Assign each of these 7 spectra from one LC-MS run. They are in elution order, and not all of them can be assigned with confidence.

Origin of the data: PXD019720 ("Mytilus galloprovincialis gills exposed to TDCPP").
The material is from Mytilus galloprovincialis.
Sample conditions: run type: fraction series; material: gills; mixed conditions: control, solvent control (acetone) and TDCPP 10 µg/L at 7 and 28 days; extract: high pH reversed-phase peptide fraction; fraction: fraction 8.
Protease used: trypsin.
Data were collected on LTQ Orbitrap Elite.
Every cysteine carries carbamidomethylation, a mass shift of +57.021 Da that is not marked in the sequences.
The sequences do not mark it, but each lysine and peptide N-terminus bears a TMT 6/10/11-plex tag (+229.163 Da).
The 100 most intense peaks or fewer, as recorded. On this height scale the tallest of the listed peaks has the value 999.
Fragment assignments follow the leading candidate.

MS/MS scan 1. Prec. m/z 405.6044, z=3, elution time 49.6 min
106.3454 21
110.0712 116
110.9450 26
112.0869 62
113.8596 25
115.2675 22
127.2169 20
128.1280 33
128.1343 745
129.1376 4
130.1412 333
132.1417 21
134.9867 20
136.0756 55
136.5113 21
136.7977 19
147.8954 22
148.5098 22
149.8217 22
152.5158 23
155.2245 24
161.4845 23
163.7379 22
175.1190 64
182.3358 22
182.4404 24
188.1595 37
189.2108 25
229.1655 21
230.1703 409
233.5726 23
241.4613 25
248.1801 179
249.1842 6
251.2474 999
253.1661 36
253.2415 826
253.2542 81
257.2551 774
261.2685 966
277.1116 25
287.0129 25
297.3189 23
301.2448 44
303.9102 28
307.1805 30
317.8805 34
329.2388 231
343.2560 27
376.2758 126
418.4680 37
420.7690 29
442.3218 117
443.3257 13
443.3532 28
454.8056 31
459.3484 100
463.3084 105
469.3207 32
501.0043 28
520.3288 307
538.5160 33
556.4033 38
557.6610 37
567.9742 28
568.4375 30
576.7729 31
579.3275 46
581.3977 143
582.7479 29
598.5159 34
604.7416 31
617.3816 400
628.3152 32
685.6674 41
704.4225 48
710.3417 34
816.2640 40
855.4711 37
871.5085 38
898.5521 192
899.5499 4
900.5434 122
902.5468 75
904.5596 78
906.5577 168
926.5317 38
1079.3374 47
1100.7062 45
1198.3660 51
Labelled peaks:
376.2758	y1
463.3084	y2
520.3288	y3
617.3816	y4
329.2388	b1
442.3218	b2
581.3977	b3-NH3
301.2448	a1
112.0869	R-NH3 immonium
230.1703	whole tag
128.1280	reporter
128.1343	reporter
129.1376	reporter
130.1412	reporter
443.3257	b2 13C
Suggested sequence: VIRPGSK
Certainty: strong, 90%
Mods: only the fixed ones; Bonds covered: 6 of 6; Precursor neutral mass: 1213.791 Da; Residues the ladder does not order: none

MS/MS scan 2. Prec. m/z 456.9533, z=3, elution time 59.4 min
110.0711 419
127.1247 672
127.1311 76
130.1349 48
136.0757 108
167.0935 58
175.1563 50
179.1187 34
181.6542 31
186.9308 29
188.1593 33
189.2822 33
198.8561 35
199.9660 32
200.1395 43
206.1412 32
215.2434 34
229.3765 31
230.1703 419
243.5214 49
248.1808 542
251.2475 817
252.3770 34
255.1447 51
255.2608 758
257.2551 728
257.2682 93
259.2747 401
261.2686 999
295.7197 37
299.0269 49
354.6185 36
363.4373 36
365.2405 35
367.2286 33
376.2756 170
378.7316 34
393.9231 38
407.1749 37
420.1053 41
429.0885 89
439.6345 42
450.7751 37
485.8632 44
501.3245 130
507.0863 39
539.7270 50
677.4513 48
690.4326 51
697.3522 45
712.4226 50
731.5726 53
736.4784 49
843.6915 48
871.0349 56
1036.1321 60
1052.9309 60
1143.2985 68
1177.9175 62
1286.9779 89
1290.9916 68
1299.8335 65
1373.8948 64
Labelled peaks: no ion series assigned
Suggested sequence: unassigned
Precursor neutral mass: 1367.838 Da

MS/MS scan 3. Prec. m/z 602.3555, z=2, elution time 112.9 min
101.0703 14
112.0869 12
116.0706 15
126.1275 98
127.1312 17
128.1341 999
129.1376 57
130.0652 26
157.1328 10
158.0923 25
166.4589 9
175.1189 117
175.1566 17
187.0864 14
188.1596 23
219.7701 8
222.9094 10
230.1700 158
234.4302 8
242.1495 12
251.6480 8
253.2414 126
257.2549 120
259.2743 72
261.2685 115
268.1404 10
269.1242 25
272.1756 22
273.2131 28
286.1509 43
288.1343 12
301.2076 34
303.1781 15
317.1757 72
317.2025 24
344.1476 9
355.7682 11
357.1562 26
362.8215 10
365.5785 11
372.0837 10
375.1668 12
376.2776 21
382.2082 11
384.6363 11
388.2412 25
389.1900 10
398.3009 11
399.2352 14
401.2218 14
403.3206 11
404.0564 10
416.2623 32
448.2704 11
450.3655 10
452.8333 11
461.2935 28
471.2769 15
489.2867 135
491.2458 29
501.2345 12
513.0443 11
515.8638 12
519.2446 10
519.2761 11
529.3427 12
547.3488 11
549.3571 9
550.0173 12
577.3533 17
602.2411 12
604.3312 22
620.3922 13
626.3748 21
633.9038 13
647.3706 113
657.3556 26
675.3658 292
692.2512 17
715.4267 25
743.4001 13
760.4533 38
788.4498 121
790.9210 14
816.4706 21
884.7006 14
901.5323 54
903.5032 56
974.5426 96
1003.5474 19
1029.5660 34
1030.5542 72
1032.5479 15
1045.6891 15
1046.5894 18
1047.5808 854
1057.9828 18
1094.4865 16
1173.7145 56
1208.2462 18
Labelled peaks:
175.1189	y1
303.1781	y3
416.2623	y4
903.5032	y8
301.2076	b1
577.3533	b3
788.4498	b5
901.5323	b6
158.0923	y1-NH3
286.1509	y3-NH3
399.2352	y4-NH3
273.2131	a1
549.3571	a3
760.4533	a5
112.0869	R-NH3 immonium
230.1700	whole tag
126.1275	reporter
127.1312	reporter
128.1341	reporter
129.1376	reporter
Suggested sequence: AYIPNLGAR
Certainty: weak, 60%
Competing matches: none of these (weak, 40%)
Precursor neutral mass: 1202.696 Da

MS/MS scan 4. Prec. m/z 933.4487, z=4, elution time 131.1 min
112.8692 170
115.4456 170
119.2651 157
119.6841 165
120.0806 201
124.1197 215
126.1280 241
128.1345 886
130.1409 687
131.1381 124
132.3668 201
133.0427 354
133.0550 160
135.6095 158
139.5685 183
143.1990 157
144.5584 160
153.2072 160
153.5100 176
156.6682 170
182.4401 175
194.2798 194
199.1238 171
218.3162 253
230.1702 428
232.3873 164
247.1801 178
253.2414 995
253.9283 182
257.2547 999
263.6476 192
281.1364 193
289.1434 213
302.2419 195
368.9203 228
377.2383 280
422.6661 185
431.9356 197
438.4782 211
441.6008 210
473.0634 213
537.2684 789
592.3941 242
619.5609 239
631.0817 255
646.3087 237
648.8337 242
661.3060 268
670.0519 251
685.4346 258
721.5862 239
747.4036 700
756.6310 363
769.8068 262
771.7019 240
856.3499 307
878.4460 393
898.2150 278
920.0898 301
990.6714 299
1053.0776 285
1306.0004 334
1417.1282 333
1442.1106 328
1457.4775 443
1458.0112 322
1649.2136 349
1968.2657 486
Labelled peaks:
661.3060	y5
377.2383	b1
537.2684	b2
747.4036	b4
878.4460	b5
120.0806	F immonium
133.0427	C(cam) immonium
230.1702	whole tag
126.1280	reporter
128.1345	reporter
130.1409	reporter
131.1381	reporter
Suggested sequence: FCPIMCPYGYEYKACGKPCPQTCR
Certainty: weak, 60%
Competing matches: none of these (weak, 40%)
Precursor neutral mass: 3729.766 Da

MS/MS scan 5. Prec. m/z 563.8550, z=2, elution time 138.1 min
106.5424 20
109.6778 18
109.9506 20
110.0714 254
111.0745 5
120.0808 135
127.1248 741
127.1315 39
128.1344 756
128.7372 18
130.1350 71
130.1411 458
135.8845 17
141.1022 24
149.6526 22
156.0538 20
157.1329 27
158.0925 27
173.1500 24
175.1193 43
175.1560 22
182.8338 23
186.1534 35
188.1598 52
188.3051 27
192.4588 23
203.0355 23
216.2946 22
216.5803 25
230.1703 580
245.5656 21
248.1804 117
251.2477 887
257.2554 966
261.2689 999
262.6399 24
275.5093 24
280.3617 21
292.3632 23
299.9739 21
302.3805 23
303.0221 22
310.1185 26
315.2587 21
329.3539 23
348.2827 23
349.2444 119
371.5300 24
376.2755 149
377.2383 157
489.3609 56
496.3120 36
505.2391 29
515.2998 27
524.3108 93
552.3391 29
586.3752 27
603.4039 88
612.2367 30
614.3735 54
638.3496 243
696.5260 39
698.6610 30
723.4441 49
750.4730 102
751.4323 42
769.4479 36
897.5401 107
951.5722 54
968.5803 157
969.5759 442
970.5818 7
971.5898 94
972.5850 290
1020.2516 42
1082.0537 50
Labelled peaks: no ion series assigned
Suggested sequence: not identified
Precursor neutral mass: 1125.695 Da

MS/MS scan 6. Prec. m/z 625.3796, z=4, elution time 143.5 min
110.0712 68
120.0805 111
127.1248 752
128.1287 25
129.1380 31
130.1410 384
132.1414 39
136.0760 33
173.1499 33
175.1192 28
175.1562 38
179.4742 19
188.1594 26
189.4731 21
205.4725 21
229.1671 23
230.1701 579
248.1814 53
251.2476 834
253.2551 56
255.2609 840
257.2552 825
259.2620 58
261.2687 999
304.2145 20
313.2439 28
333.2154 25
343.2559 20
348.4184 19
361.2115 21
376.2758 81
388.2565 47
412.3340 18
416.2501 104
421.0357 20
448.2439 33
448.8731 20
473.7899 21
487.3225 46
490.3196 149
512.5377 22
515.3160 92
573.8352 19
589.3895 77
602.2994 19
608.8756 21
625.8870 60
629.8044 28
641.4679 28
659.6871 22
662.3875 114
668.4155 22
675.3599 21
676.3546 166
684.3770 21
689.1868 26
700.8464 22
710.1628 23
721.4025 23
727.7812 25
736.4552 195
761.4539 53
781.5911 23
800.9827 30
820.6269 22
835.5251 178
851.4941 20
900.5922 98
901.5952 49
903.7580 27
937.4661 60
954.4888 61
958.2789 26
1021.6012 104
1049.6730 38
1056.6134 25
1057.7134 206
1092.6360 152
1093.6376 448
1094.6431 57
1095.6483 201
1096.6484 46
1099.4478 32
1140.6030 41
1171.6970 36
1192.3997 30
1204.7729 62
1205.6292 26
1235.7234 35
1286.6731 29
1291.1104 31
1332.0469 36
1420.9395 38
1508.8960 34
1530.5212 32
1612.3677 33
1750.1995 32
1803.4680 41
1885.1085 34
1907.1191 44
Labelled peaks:
376.2758	y1
1057.7134	y5
1204.7729	y6
361.2115	b1
448.2439	b2
676.3546	b4
937.4661	b6
721.4025	b8++
333.2154	a1
120.0805	F immonium
230.1701	whole tag
127.1248	reporter
128.1287	reporter
129.1380	reporter
130.1410	reporter
Suggested sequence: MSLDFNKFPNIKK
Certainty: strong, 90%
Mods: only the fixed ones; Bonds covered: 7 of 12; Protein: Glutathione S-transferase (MGAL_10B042875, A0A8B6BDZ8); Precursor neutral mass: 2497.489 Da; Residues the ladder does not order: L3-D4, F5-N6, P9-K12

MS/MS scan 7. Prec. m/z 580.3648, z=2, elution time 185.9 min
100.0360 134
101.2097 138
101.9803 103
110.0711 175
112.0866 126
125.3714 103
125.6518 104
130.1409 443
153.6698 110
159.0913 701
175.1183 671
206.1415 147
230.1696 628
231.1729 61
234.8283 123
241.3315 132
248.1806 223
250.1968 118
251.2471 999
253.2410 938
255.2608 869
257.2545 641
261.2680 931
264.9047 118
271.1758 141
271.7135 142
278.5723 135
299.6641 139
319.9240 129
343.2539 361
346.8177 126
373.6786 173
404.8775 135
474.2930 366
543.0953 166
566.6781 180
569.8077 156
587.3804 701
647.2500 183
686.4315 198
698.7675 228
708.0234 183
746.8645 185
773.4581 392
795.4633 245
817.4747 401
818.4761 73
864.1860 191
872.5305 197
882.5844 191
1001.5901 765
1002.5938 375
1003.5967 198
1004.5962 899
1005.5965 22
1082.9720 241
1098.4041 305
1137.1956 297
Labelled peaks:
175.1183	y1
686.4315	y5
817.4747	y6
343.2539	b1
474.2930	b2
587.3804	b3
773.4581	b4
872.5305	b5
271.1758	y2-NH3
112.0866	R-NH3 immonium
159.0913	W immonium
230.1696	whole tag
130.1409	reporter
231.1729	whole tag 13C
818.4761	y6 13C
Suggested sequence: LMIWVLR
Certainty: strong, 85%
Competing matches: none of these (very weak, 15%)
Mods: only the fixed ones; Bonds covered: 6 of 6; Protein: GDP-L-fucose synthase (MGAL_10B027456, A0A8B6CCQ1); Precursor neutral mass: 1158.715 Da; Residues the ladder does not order: none